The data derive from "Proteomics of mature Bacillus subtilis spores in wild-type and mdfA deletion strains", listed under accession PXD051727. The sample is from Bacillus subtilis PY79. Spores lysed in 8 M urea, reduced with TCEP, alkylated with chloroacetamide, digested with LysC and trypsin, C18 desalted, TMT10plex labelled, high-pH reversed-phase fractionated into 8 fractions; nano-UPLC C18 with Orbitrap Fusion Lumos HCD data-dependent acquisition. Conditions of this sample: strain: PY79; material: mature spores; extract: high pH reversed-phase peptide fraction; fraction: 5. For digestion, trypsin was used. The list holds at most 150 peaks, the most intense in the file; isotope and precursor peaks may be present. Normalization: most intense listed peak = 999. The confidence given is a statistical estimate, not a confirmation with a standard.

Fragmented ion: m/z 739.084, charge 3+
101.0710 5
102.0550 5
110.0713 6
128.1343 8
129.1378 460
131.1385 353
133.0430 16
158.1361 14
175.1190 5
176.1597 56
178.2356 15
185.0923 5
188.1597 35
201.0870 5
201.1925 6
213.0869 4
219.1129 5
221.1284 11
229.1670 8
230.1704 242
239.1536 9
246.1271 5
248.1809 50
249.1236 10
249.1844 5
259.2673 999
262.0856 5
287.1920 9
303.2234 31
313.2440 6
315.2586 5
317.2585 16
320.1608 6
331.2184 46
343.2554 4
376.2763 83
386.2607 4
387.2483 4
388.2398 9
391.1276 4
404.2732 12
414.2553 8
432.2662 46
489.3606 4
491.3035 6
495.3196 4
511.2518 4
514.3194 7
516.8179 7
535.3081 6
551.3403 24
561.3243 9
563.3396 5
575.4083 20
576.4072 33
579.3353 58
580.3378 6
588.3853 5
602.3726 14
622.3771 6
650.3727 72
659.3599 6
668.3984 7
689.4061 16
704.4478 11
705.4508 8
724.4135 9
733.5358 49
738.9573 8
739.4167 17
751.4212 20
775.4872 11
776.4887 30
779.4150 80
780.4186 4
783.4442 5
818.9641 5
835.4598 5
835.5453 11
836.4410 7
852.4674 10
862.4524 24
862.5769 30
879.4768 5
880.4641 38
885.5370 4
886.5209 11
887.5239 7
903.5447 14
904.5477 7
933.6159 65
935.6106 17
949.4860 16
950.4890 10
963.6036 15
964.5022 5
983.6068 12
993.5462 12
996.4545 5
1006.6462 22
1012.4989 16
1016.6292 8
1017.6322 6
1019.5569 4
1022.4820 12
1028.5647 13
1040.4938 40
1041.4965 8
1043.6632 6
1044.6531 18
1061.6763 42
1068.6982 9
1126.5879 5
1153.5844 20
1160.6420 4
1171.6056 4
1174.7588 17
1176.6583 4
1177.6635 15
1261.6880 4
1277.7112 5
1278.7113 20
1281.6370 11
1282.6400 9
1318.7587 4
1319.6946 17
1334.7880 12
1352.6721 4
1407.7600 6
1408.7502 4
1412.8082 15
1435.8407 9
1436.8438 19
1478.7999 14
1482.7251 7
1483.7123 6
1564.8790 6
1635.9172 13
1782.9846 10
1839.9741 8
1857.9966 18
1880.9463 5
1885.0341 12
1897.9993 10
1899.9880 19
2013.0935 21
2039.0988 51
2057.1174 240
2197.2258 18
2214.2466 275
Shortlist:
#1 (+229.16)-TTFAETC(+57.02)LQAEK(+229.16)K(+229.16) selected as M+1 90%
Molecular formula: C89[13C]12H167N20[15N]3O29S
Theoretical neutral mass: 2213.2334 Da
Intensity explained: 50%
Cleavages seen: 12 of 12
Protein match: Phosphoserine phosphatase (serB, P94512)
Residues: 21-33
Taxon: Bacillus subtilis
Order not fixed by the main ion series: none
What each peak is: 101.0710 [imm. Q]; 102.0550 [imm. E]; 128.1343 [tag reporter]; 129.1378 [tag reporter]; 131.1385 [tag reporter]; 133.0430 [imm. C(cam)]; 230.1704 [cleaved tag]; 303.2234 [a1]; 320.1608 [internal TFA]; 331.2184 [b1]; 376.2763 [y1]; 391.1276 [internal ETC(+57.02)]; 404.2732 [a2]; 414.2553 [b2-18]; 432.2662 [b2]; 551.3403 [a3]; 561.3243 [b3-18]; 579.3353 [b3]; 580.3378 [b3 iso1]; 622.3771 [a4]; 650.3727 [b4]; 733.5358 [y2]; 751.4212 [a5]; 779.4150 [b5]; 780.4186 [b5 iso1]; 852.4674 [a6]; 862.4524 [b6-18]; 862.5769 [y3]; 880.4641 [b6]; 933.6159 [y4]; 1012.4989 [a7]; 1022.4820 [b7-18]; 1040.4938 [b7]; 1041.4965 [b7 iso1]; 1043.6632 [y5-18]; 1044.6531 [y5-17]; 1061.6763 [y5]; 1153.5844 [b8]; 1174.7588 [y6]; 1281.6370 [b9]; 1282.6400 [b9 iso1]; 1334.7880 [y7]; 1352.6721 [b10]; 1435.8407 [y8]; 1436.8438 [y8 iso1]; 1564.8790 [y9]; 1635.9172 [y10]; 1782.9846 [y11]; 2214.2466 [p]